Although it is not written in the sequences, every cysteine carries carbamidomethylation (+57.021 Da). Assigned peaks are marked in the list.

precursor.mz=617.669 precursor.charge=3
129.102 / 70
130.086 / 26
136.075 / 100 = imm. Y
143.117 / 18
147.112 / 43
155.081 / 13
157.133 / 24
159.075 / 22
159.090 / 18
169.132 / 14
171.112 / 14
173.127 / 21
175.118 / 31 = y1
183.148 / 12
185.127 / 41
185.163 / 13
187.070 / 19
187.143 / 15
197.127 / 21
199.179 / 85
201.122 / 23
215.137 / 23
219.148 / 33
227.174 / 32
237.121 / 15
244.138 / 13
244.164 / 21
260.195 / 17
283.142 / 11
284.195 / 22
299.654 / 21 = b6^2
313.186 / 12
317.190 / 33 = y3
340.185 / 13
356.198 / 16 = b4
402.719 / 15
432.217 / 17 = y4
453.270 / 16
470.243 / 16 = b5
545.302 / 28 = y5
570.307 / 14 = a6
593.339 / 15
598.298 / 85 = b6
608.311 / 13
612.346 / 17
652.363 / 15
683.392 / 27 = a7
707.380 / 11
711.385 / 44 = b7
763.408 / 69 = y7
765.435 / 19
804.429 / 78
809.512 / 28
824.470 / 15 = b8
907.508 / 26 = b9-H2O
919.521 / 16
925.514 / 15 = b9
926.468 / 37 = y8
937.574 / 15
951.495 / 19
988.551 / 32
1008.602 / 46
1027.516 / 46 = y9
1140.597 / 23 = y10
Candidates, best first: {"RAGANQILTYFALDAAR": "99%"}
Modified residues: none
Formula: C82H131N25O24
Theoretical neutral mass: 1849.9799 Da
Intensity explained: 38%
Backbone bonds with an ion: 11 of 16
Measured neutral mass: 1849.985 Da

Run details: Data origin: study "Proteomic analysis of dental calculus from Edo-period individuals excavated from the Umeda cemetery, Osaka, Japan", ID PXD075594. Sample conditions: organism: Homo sapiens; material: dental calculus (archaeological). The proteins were cleaved with trypsin. Fragmentation: HCD; instrument: Q Exactive Plus.